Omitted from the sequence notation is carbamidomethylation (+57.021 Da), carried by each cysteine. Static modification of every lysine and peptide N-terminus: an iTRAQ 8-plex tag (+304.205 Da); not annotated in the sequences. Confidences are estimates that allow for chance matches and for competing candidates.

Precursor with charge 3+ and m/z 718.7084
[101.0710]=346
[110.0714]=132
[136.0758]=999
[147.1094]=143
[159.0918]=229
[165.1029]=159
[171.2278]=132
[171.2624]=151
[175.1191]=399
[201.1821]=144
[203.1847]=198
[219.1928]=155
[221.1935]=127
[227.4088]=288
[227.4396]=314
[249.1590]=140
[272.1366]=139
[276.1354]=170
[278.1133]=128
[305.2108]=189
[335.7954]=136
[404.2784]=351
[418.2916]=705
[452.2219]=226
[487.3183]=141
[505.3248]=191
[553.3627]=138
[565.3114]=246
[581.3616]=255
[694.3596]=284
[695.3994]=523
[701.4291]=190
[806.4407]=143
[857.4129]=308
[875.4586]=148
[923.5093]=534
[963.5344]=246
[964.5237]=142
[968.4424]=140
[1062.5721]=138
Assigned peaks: 175.1191 y1+ +R, 452.2219 y3+ +YN, 565.3114 y4+ +L, 694.3596 y5+ +E, 857.4129 y6+ +Y, 418.2916 b1+ +L, 581.3616 b2+ +Y, 695.3994 b3+ +N, 923.5093 b5+ +LD, 272.1366 y2-NH3+, 968.4424 y7-NH3+, 553.3627 a2+, 276.1354 internal FQ, 278.1133 internal YN, 101.0710 imm(Q), 136.0758 imm(Y), 305.2108 intact tag
Match: LYNLDVFQYELYNR, confident
Modified residues: only the fixed ones | Formula: C94[13C]7H148N23[15N]O28 | Monoisotopic mass: 2153.1100 Da | Precursor error: -3.1 ppm | Share of listed intensity explained: 58% | Bond coverage: 9 of 13 | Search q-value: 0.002 | Neutral mass: 2153.103 Da

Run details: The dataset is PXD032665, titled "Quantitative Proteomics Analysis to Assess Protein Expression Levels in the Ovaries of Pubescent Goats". The origin of the sample is Capra hircus. Ovarian proteins extracted, trypsin digested, iTRAQ labelled and pooled; Easy-nLC 1200 C18 nano-LC (60 min gradient) coupled to Orbitrap Exploris 480, nano-ESI positive, data-dependent acquisition with HCD. Sample conditions: strain: Anhui white goat; material: ovary; itraq mix: prepubertal and pubertal ovaries. Proteolysis: trypsin.